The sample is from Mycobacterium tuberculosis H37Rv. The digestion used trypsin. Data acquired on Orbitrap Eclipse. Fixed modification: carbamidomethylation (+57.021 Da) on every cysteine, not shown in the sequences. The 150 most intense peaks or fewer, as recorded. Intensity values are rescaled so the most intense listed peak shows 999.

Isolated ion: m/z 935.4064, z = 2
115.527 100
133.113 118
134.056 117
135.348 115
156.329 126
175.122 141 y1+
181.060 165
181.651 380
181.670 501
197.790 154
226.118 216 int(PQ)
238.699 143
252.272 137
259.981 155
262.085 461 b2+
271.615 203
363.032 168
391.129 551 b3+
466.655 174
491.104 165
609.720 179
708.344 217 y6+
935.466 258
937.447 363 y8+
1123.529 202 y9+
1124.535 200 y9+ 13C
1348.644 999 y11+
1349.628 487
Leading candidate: NM(+15.99)EMPQWTQGNYQAR (99%)
Mods: oxidation on M2
Chemical formula: C78H116N24O26S2
Intensity explained: 47%
Backbone bonds with an ion: 7 of 14
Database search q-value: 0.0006
Organism: Mycobacterium tuberculosis
Precursor neutral mass: 1868.798 Da
Residues whose order the peaks leave open: N1-M2, P5-Q6, T8-Q9, G10-A14